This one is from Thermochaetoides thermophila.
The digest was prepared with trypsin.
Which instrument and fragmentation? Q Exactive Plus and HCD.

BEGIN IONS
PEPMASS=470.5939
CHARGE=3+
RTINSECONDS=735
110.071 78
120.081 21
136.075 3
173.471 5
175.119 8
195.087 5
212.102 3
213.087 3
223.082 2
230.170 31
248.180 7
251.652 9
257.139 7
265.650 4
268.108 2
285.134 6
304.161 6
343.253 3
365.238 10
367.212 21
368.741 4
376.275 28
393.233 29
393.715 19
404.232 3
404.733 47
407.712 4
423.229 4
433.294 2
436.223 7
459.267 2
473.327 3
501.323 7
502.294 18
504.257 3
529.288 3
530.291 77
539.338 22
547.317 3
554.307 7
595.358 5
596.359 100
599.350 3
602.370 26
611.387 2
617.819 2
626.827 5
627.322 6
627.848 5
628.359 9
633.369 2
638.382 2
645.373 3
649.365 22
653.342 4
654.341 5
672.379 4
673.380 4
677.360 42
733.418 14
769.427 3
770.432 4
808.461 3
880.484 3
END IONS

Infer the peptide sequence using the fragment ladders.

The precursor ion (m/z 470.5939, charge 3+) has a neutral mass of 1408.760 Da.

The y ions, taken from the C-terminus, build up from water plus a proton (19.018):
y1 376.275: +357.257 = K(+229.16)
y2 539.338: +163.063 = Y
y3 596.359: +57.021 = G
y4 733.418: +137.059 = H
y5 880.484: +147.066 = F
Last y -> MH+ (whole peptide): 529.28 = tentatively H + Y, or N + W, after taking off the terminal +229.16, order unknown

b ions: N-terminus first, starting mass one proton (1.007):
b1 393.233: +392.226 = Y with the terminal +229.16
b2 530.291: +137.058 = H
b3 677.360: +147.069 = F

The matched sequence, [+229.1629]-YHFHGYK[+229.1629], has a theoretical mass of 1408.766 Da.

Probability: 99%
Assignments: 110.071 -> immonium H; 120.081 -> immonium F; 136.075 -> immonium Y; 195.087 -> internal HG; 230.170 -> cleaved tag; 257.139 -> internal HF-CO; 265.650 -> b2^2; 285.134 -> internal HF; 365.238 -> a1; 367.212 -> y4^2; 376.275 -> y1; 393.233 -> b1; 407.712 -> b4^2; 436.223 -> b5^2; 502.294 -> a2; 530.291 -> b2; 539.338 -> y2; 596.359 -> y3; 649.365 -> a3; 677.360 -> b3; 733.418 -> y4; 880.484 -> y5
Probably mixed in: [+229.1629]-LASHPNVGNIR, 3+, precursor 469.61. Ions: 175.119 -> y1; 459.267 -> y4; 501.323 -> b3; 638.382 -> b4; 672.379 -> y6; 769.427 -> y7